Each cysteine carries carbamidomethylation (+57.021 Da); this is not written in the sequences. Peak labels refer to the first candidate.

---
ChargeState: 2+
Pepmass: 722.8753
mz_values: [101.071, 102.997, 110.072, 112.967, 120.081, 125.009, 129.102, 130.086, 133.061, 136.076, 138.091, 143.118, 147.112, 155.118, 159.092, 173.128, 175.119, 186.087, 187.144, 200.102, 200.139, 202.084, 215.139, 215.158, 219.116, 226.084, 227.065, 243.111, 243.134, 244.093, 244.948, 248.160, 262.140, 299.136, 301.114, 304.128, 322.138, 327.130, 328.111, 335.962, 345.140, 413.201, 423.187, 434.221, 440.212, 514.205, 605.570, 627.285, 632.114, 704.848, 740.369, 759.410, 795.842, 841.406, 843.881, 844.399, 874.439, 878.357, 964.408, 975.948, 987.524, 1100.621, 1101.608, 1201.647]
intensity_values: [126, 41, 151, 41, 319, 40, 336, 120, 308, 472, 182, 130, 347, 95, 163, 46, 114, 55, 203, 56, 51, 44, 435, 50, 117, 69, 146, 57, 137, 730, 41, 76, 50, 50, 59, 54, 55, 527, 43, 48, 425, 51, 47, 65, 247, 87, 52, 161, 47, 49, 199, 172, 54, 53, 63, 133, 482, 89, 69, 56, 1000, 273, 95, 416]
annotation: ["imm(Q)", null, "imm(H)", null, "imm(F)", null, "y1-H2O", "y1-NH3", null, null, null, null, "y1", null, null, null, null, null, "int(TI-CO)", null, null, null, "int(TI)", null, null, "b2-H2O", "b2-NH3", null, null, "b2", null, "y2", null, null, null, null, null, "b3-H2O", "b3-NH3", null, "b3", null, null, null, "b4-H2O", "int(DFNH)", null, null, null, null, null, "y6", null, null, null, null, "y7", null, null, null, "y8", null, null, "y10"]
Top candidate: DQTIIDFNHITK
Estimated probability: 99%
Other candidates: none close
Mods: none; Monoisotopic mass: 1443.7358 Da; Precursor mass error: +0.2 ppm; Intensity explained: 61%; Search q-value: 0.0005; Observed mass: 1443.736 Da

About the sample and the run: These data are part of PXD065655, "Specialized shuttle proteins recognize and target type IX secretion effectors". Source organism: Flavobacterium johnsoniae. The sample: strain: CJ1827 (streptomycin-resistant derivative of ATCC 17061); material: cell lysate; medium: Casitone Yeast Extract (CYE); extract: anti-GFP co-immunoprecipitation after DSSO cross-linking. The digesting enzyme was trypsin. Instrument: Q Exactive Plus. Charge deconvolution was applied to those fragments whose charge was readable.